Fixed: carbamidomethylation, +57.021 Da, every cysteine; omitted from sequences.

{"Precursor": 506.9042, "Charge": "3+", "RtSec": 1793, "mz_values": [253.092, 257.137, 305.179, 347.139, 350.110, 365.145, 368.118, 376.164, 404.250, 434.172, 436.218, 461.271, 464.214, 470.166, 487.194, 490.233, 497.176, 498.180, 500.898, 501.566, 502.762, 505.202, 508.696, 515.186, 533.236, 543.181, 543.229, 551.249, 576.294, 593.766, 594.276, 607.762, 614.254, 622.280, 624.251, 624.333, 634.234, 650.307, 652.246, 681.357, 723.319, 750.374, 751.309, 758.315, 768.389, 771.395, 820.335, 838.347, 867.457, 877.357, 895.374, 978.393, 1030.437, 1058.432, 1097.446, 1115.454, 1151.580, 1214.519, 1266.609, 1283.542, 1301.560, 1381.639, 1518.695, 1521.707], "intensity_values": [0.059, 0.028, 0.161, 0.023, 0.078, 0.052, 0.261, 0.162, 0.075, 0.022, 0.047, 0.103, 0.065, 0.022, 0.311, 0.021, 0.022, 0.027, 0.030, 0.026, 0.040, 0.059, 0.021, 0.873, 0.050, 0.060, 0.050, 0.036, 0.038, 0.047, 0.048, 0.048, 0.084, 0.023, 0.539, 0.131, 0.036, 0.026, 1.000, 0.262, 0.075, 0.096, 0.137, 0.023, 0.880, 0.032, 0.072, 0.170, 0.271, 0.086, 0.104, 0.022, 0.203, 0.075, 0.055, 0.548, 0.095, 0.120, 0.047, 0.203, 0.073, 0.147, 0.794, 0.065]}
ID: HDDFHVSGYGVSAK
Estimated probability: 99%
PTMs: none
Theoretical neutral mass: 1517.6899 Da
Error: +0.6 ppm
Intensity explained: 90%
Observed mass: 1517.691 Da
Order not fixed by the main ion series: A13-K14
Assigned peaks: 253.09 (b2+), 305.18 (y3+), 350.11 (b3-H2O+), 365.15 (SGYG internal), 368.12 (b3+), 376.16 (b6++), 404.25 (y4+), 461.27 (y5+), 487.19 (a4+), 497.18 (b4-H2O+), 500.90 (p-H2O+++), 502.76 (y10++), 515.19 (b4+), 576.29 (y11++), 607.76 (b11++), 624.25 (a5+), 624.33 (y6+), 634.23 (b5-H2O+), 652.25 (b5+), 681.36 (y7+), 723.32 (a6+), 750.37 (y8-H2O+), 751.31 (b6+), 768.39 (y8+), 820.34 (b7-H2O+), 838.35 (b7+), 867.46 (y9+), 877.36 (b8-H2O+), 895.37 (b8+), 1030.44 (a9+), 1058.43 (b9+), 1097.45 (b10-H2O+), 1115.45 (b10+), 1151.58 (y11+), 1214.52 (b11+), 1266.61 (y12+), 1283.54 (b12-H2O+), 1301.56 (b12+), 1381.64 (y13+), 1518.70 (p+)

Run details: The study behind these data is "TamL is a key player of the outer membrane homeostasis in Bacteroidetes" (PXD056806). Sample source (organism): Flavobacterium johnsoniae. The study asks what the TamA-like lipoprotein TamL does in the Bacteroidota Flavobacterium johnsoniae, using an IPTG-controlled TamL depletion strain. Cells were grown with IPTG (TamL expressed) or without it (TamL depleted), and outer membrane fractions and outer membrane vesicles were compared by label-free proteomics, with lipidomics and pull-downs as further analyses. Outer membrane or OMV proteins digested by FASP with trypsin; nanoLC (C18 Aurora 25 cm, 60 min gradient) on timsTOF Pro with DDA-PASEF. Recorded for this sample: medium: CYE medium. Digestion of the proteins employed trypsin. Tandem mass spectra were obtained on timsTOF Pro.